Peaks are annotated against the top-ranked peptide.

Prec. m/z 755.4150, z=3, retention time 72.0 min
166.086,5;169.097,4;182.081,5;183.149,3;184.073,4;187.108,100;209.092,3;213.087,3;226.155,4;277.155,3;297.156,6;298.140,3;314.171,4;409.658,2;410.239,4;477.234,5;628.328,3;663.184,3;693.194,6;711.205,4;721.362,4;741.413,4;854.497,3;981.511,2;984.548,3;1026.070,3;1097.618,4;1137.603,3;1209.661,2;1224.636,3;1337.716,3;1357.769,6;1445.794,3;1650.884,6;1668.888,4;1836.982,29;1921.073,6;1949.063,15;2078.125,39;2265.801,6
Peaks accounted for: {"y_2-H2O": 169.097, "a_2": 183.149, "y_2": 187.108, "internal PD": 213.087, "y_3-H2O": 297.156, "y_3-NH3": 298.140, "y_4-H2O": 410.239, "b_6": 628.328, "b_7": 741.413, "b_8": 854.497, "b_11": 1097.618, "b_13": 1357.769, "b_16-H2O": 1650.884, "b_16": 1668.888, "b_18": 1836.982, "b_20": 2078.125}
Peptide: LPDSSKLLSGVLFHSSPALQPA, 90%
Modified residues: none; Calculated mass: 2263.2212 Da; Error: +0.9 ppm; Share of listed intensity explained: 69%; Backbone bonds with an ion: 8 of 21; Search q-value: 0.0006; Measured neutral mass: 2263.223 Da

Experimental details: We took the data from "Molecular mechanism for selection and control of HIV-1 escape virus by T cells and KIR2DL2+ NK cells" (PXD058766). Species listed for the study: Homo sapiens and Human immunodeficiency virus 1. The sample: strain: CD4.221-C*12:02; material: B lymphoblastoid cells; treatment: HIV-1 NL4-3 PolV472A infection; genotype: virus Pol V472A mutant; time: 3 days post infection; extract: HLA class I peptides (W6/32 immunoprecipitation); fraction: even fraction pool. The peptides were measured without protease digestion. Spectra from Q Exactive HF.